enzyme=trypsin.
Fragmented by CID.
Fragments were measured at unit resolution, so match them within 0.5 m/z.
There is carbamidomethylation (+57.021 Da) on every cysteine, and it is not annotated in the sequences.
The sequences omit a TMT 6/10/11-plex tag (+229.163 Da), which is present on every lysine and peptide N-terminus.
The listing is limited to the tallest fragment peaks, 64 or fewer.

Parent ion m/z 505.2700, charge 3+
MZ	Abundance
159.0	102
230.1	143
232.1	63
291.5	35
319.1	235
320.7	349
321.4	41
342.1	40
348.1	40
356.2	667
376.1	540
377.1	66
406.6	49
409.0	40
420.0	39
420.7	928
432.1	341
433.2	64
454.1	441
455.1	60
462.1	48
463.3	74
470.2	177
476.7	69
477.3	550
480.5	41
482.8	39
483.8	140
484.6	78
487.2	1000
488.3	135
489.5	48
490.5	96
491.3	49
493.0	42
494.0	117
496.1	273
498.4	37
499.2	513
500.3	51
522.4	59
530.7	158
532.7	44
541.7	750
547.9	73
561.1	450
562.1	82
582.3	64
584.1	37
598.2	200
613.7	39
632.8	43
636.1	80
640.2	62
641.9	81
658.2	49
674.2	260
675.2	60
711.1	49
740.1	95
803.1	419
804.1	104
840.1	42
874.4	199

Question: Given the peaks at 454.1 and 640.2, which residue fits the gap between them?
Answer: The gap is 186.1, which matches tryptophan (W), residue mass 186.1.

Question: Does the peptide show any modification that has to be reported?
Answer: No, none to report.

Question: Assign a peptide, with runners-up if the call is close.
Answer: SHWAELEISGR
Match probability: 0.99

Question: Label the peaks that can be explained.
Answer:
immonium W 159.0
y2 232.1
y3 319.1
b3++ 320.7
b4++ 356.2
b5++ 420.7
y4 432.1
y4 isotope 433.2
b2 454.1
b2 isotope 455.1
b6++ 477.3
p-H2O+++ 499.2
y9++ 530.7
b7++ 541.7
y5 561.1
y5 isotope 562.1
b8++ 598.2
b3 640.2
b9++ 641.9
y6 674.2
y6 isotope 675.2
y7 803.1
y7 isotope 804.1
y8 874.4

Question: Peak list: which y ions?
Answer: y2, y3, y4, y5, y6, y7, y8 and y9.

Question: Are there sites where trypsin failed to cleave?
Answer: No, none.